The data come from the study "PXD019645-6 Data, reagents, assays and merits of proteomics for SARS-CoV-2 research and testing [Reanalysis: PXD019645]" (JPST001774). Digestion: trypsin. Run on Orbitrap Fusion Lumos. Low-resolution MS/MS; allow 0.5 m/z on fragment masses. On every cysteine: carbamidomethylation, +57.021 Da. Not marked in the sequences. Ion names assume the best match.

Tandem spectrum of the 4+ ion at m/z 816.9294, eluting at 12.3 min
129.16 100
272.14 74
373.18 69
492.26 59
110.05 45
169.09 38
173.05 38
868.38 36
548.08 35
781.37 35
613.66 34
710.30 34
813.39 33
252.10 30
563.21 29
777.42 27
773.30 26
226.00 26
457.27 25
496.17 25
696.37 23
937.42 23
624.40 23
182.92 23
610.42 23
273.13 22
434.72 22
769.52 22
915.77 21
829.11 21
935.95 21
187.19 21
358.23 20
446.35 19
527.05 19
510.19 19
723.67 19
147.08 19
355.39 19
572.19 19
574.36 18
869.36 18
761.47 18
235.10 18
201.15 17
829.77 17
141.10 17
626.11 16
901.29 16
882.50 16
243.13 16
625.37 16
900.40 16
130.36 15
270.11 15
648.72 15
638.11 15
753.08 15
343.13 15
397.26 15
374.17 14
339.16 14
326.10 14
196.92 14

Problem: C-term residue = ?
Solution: K, that is, lysine.

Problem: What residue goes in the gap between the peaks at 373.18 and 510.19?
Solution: Subtraction gives 137.01, which matches the residue mass of histidine (H) (137.06).

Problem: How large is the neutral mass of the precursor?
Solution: 3263.688 Da, obtained as 4 × (m/z − 1.00728).

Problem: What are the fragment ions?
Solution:
Imm-H	110.05
y1-H2O	129.16
y1	147.08
a2	173.05
y3^2+	187.19
b2	201.15
b3	272.14
y3	373.18
y3 iso1	374.17
y8^2+	434.72
y4	510.19
b12^2+	613.66
y6	710.30
b15^2+	777.42
y7	781.37
b8	813.39
y8	868.38
y8 iso1	869.36
b9	900.40
b17^2+	915.77

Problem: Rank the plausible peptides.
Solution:
1. SIAFHSAVSLDPIKSFEAPATINSASLHPEK [almost certain]

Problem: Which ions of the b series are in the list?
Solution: b2, b3, b8, b9, b12, b15 and b17.